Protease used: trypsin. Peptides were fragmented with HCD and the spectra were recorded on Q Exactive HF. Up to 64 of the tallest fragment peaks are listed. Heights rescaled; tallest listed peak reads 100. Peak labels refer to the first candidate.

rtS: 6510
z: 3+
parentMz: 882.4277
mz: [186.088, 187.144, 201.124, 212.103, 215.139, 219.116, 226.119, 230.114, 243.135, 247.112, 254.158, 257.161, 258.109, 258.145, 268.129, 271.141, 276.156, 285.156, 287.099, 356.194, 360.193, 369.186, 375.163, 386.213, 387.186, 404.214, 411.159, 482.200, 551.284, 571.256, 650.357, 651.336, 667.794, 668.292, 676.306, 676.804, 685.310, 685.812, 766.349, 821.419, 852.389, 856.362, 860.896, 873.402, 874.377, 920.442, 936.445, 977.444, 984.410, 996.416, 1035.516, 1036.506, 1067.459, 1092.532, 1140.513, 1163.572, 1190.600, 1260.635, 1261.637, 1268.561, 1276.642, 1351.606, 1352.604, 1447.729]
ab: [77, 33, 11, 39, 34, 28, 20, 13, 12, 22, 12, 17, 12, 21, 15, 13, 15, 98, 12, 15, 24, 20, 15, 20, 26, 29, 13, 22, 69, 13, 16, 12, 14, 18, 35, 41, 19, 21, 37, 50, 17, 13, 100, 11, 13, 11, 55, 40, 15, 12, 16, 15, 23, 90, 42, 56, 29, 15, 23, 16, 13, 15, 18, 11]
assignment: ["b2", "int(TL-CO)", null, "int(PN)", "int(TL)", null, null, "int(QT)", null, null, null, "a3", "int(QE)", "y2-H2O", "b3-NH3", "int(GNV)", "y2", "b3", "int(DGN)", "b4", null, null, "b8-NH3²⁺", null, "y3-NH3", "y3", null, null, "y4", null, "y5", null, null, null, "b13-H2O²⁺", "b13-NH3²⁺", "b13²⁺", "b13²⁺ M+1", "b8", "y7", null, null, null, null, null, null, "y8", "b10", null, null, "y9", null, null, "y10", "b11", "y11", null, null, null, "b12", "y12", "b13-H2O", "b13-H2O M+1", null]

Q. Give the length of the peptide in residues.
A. Length: 25 residues.

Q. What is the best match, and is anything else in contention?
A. NAVAGTHDPNYQTLAGVDGNVFQEK
Probability: 0.99

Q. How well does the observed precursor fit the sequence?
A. Calculated m/z 882.4245 implies an error of +3.6 ppm.

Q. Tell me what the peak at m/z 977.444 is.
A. At m/z 977.444: b10, corresponding to the first 10 residues (NAVAGTHDPN), charge 1+.

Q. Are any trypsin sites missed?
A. It has none.